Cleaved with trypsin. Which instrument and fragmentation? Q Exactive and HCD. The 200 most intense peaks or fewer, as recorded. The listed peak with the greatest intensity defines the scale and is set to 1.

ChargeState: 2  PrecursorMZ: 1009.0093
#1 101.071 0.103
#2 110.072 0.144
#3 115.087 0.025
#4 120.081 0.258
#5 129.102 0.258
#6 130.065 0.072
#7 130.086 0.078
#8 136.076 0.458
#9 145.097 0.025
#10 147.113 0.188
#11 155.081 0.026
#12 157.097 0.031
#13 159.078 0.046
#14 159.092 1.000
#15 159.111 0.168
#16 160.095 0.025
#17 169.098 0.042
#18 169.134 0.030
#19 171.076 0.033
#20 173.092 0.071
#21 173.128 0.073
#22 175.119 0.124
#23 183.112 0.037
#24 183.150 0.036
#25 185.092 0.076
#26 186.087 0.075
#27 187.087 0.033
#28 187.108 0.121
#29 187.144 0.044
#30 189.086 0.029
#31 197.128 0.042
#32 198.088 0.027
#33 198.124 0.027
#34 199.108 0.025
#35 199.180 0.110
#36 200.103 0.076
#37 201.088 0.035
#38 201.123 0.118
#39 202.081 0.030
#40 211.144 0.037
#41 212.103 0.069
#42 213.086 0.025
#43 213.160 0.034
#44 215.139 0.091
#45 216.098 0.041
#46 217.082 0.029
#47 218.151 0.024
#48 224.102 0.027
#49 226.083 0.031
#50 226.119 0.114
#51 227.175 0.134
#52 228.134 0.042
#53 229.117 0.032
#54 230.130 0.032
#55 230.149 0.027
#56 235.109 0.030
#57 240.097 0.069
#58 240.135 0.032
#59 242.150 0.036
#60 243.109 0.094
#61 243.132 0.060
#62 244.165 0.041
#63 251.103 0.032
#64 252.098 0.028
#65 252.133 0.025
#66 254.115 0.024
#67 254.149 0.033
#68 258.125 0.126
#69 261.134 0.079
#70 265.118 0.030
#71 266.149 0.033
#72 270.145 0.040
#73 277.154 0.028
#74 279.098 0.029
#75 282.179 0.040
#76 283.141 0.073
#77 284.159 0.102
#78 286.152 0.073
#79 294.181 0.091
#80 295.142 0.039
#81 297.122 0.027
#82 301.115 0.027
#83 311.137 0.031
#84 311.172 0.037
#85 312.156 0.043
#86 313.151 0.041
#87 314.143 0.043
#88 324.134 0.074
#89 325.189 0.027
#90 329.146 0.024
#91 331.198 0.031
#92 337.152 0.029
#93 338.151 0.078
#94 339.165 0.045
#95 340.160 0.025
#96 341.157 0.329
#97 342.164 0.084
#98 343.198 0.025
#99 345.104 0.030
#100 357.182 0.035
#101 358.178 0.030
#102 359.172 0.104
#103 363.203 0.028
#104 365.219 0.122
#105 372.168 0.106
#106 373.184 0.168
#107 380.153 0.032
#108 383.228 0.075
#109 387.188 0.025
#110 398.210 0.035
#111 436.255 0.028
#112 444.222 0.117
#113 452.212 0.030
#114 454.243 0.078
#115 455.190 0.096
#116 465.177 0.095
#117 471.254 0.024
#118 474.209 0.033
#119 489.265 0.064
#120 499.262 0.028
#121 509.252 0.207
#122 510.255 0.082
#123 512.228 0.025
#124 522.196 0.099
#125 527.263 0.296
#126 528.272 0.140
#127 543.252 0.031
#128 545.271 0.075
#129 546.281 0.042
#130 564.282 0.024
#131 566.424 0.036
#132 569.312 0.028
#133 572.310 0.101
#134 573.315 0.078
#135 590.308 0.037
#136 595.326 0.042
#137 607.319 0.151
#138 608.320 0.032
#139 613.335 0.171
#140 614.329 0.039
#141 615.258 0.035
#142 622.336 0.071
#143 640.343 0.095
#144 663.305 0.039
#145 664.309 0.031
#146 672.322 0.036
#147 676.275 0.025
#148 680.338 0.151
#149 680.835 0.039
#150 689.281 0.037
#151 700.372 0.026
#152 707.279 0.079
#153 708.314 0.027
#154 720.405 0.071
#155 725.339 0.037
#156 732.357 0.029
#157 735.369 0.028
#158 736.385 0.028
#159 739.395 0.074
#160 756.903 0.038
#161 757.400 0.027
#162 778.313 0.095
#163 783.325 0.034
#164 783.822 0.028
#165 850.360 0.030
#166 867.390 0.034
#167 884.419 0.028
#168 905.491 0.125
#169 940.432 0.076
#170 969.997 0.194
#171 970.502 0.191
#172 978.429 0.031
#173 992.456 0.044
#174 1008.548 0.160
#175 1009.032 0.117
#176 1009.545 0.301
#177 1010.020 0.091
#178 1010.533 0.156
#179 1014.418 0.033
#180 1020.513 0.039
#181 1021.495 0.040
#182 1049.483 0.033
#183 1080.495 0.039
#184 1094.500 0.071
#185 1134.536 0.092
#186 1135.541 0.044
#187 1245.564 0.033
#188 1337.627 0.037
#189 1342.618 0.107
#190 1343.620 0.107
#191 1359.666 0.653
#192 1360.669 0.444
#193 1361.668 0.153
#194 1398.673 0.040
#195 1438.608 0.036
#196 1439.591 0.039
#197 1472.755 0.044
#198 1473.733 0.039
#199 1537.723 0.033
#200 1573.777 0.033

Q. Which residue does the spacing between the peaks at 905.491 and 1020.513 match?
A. The gap equals 115.022 and corresponds to aspartate (D), which has a residue mass of 115.027.

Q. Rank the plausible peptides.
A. SVWATLPQNDANLNQAFK, 99%

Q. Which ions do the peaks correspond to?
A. 147.113 is y1; 294.181 is y2; 365.219 is y3; 607.319 is y5; 720.405 is y6; 905.491 is y8; 1020.513 is y9; 1359.666 is y12; 680.338 is y12++; 1472.755 is y13; 187.108 is b2; 373.184 is b3; 444.222 is b4; 545.271 is b5; 129.102 is y1-H2O; 130.086 is y1-NH3; 277.154 is y2-NH3; 169.098 is b2-H2O; 527.263 is b5-H2O; 640.343 is b6-H2O; 159.111 is a2; 301.115 is internal NDA; 340.160 is internal PQN; 359.172 is internal WAT; 383.228 is internal ATLP; 455.190 is internal PQND; 101.071 is immonium Q; 120.081 is immonium F; 159.092 is immonium W; 160.095 is immonium W 13C; 608.320 is y5 13C; 680.835 is y12++ 13C; 1360.669 is y12 13C; 1361.668 is y12 13C2

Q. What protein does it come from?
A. YTH domain-containing protein 1 (Ythdc1, Q9VZQ1), residues 274 to 291.